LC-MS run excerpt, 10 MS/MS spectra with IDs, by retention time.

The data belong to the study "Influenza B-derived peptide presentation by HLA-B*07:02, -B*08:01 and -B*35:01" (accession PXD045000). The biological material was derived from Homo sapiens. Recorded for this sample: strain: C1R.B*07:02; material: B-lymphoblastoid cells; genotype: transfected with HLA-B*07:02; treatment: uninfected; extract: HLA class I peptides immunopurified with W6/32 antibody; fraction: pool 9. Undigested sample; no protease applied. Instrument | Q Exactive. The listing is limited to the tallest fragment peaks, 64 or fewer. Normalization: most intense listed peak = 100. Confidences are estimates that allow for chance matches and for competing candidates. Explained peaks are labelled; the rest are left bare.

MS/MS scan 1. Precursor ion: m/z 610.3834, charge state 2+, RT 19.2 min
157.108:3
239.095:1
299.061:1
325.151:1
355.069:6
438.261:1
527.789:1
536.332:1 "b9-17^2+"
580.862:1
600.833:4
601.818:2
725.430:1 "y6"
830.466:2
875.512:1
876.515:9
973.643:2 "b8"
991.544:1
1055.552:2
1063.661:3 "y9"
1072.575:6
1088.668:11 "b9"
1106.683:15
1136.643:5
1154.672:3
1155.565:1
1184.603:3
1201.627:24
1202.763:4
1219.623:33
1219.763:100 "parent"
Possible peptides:
1. RPIKPPRKDL | 0.90
Modifications: none
Molecular formula: C55H98N18O13
Mass error: -3.1 ppm
Intensity explained: 47%
Bond coverage: 4 of 9
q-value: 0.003
Observed mass: 1218.752 Da
Residues the ladder does not order: P2-K4, P5-K8

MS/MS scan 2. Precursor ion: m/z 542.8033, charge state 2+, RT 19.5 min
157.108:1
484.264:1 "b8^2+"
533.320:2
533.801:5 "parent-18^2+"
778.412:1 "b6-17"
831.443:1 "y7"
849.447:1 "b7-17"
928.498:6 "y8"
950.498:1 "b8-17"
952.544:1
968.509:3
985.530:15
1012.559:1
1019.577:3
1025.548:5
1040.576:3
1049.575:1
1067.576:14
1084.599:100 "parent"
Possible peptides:
1. RPFHTRATV | 0.90
Modifications: none
Molecular formula: C48H77N17O12
Mass error: -1.6 ppm
Intensity explained: 70%
Bond coverage: 3 of 8
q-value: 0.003
Observed mass: 1083.592 Da
Residues the ladder does not order: F3-T8

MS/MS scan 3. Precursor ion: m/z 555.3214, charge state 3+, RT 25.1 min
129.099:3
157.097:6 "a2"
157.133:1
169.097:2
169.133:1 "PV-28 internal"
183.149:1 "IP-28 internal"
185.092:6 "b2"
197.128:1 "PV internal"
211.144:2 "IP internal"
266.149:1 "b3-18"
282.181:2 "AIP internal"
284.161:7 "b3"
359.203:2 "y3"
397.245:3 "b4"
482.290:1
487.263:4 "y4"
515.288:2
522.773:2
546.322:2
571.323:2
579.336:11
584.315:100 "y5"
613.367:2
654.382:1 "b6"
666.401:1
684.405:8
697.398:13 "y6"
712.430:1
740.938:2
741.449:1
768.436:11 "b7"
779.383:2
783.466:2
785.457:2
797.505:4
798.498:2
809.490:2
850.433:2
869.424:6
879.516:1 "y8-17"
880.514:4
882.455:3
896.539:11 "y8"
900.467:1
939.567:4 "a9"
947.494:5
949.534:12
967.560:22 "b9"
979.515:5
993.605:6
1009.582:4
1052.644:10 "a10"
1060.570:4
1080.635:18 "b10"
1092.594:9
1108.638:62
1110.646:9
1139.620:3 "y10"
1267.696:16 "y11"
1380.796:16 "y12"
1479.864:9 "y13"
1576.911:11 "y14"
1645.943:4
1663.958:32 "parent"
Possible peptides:
1. SPVLKENKAIPQSPR | 0.99
Modifications: none
Molecular formula: C73H126N22O22
Mass error: +0.4 ppm
Intensity explained: 62%
Bond coverage: 11 of 14
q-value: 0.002
Observed mass: 1662.942 Da
Residues the ladder does not order: K8-A9, S13-R15

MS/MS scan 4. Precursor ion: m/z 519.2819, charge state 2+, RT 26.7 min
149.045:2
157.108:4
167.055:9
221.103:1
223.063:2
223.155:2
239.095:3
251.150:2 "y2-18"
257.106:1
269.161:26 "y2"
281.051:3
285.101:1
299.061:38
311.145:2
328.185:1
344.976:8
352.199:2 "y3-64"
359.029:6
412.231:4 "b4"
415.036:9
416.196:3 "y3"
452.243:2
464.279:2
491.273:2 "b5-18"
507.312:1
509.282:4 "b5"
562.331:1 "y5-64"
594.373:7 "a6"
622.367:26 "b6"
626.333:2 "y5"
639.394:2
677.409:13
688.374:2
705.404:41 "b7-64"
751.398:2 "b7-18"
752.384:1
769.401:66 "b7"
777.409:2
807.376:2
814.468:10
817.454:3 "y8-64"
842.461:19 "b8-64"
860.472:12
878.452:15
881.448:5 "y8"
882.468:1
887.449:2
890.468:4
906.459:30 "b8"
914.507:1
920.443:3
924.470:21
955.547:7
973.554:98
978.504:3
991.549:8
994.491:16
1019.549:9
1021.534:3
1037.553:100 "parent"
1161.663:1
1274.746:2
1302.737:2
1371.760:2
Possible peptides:
1. RPASPLM[Oxidation]HI | 0.99
Modifications: oxidation on M7
Molecular formula: C45H76N14O12S
Mass error: +0.4 ppm
Intensity explained: 50%
Bond coverage: 6 of 8
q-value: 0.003
Observed mass: 1036.549 Da
Residues the ladder does not order: P2-S4

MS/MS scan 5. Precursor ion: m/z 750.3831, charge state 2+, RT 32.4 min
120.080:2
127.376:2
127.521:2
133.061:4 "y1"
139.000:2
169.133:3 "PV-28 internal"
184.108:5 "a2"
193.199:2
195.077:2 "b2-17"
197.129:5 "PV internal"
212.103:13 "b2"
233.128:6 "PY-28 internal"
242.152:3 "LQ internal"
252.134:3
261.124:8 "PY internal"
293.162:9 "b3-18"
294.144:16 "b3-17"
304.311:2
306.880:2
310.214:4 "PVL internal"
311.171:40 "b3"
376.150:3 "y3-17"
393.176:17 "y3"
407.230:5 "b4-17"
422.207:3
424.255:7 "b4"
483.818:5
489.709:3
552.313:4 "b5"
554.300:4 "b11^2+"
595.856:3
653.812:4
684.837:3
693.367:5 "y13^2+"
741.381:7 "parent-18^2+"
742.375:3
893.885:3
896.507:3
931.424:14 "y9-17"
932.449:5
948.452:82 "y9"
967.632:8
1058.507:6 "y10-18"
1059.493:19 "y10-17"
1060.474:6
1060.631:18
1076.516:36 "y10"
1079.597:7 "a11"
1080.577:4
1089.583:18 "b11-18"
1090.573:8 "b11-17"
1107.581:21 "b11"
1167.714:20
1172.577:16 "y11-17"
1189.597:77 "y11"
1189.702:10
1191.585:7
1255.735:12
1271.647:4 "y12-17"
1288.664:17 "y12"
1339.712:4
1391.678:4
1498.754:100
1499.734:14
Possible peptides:
1. NPVLQPRGGTSPYN | 0.99
Modifications: none
Molecular formula: C65H102N20O21
Mass error: -0.8 ppm
Intensity explained: 66%
Bond coverage: 7 of 13
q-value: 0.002
Observed mass: 1498.752 Da
Residues the ladder does not order: P6-S11, P12-Y13

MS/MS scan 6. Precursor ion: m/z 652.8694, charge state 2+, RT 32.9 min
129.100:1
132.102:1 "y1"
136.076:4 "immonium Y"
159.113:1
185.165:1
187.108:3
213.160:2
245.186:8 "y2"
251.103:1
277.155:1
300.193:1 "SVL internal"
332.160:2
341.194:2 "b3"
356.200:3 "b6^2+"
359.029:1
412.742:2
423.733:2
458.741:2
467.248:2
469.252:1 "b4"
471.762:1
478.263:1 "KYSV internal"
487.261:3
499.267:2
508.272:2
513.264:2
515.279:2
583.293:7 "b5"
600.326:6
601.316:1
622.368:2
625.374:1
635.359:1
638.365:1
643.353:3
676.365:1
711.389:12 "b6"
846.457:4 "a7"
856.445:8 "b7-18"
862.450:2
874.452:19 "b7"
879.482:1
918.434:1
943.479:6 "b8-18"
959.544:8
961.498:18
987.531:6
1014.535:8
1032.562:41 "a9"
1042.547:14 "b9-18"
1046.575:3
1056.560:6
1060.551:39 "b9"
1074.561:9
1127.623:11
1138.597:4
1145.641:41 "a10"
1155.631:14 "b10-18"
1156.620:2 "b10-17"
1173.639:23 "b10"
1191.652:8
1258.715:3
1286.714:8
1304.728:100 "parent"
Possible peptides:
1. SPRQNKYSVLL | 0.99
Modifications: none
Molecular formula: C58H97N17O17
Mass error: -0.5 ppm
Intensity explained: 70%
Bond coverage: 7 of 10
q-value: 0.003
Observed mass: 1303.724 Da
Residues the ladder does not order: S1-R3, S8-V9

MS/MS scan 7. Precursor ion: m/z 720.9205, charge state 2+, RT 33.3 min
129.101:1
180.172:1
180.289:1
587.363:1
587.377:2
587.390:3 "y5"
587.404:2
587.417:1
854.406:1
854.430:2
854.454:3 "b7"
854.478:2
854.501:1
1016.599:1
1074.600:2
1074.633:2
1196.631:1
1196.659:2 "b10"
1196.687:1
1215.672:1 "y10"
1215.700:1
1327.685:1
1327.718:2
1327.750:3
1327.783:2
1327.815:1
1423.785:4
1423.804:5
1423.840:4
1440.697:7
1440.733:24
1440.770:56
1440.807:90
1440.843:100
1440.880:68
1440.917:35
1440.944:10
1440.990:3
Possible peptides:
1. KPRYPPDSVRLL | 0.90
Modifications: none
Molecular formula: C66H109N19O17
Mass error: +1.1 ppm
Intensity explained: 2%
Bond coverage: 3 of 11
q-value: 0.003
Observed mass: 1439.826 Da
Residues the ladder does not order: K1-P2, R3-D7, S8-R10

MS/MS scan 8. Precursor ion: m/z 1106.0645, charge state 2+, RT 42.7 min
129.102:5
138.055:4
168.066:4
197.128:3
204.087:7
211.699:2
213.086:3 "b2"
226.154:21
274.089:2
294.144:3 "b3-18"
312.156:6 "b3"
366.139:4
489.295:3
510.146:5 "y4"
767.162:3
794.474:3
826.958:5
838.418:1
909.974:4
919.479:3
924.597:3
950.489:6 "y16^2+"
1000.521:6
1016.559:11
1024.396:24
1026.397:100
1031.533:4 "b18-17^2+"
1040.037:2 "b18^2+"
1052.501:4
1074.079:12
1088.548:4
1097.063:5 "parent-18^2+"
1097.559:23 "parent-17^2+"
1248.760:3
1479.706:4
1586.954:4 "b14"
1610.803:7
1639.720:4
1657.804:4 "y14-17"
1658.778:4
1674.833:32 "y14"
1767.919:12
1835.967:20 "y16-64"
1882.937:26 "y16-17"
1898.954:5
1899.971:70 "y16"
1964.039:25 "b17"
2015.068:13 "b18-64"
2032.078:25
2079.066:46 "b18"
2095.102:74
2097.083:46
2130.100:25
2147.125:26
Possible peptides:
1. DPVPKPVIKIEKIEDM[Oxidation]DDN | 0.90
Modifications: oxidation on M16
Molecular formula: C96H159N23O34S
Mass error: +0.2 ppm
Intensity explained: 38%
Bond coverage: 7 of 18
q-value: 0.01
Observed mass: 2210.114 Da
Residues the ladder does not order: D1-P2, P4-K5, P6-E14, M16-D17

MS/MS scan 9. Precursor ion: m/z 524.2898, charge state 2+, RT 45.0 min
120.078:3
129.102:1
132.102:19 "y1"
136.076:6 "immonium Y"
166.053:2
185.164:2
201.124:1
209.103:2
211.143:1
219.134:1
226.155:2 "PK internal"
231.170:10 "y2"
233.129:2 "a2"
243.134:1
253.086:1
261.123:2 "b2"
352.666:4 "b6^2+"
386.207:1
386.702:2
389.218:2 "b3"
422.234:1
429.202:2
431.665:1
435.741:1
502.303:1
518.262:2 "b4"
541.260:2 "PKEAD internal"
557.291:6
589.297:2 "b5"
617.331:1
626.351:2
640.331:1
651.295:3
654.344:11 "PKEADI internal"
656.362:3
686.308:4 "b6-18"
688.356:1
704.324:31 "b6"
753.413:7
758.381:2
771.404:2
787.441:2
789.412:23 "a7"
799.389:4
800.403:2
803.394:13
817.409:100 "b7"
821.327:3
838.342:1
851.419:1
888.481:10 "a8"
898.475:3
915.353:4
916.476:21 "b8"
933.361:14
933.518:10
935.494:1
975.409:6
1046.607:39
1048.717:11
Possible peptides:
1. YPKEADIVI | 0.99
Modifications: none
Molecular formula: C49H78N10O15
Mass error: +0.2 ppm
Intensity explained: 60%
Bond coverage: 7 of 8
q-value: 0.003
Observed mass: 1046.565 Da
Residues the ladder does not order: Y1-P2

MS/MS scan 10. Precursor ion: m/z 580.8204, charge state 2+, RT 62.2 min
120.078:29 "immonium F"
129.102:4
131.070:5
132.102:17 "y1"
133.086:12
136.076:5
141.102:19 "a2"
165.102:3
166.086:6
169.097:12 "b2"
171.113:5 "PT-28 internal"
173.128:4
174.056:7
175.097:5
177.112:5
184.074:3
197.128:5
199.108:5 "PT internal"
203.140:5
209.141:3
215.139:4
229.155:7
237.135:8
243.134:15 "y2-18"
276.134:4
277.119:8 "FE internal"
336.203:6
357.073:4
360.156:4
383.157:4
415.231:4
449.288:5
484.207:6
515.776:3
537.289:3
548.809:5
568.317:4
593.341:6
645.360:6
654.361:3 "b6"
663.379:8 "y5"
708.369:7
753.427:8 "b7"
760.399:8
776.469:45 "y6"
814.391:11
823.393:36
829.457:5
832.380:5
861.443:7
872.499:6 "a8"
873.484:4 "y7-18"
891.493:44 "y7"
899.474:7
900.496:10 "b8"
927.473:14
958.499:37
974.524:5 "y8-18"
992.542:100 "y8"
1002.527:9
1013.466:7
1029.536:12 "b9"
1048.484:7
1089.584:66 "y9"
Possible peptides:
1. APTDLRVFEL | 0.99
Modifications: none
Molecular formula: C53H85N13O16
Mass error: +2.2 ppm
Intensity explained: 57%
Bond coverage: 9 of 9
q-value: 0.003
Observed mass: 1159.626 Da
Residues the ladder does not order: none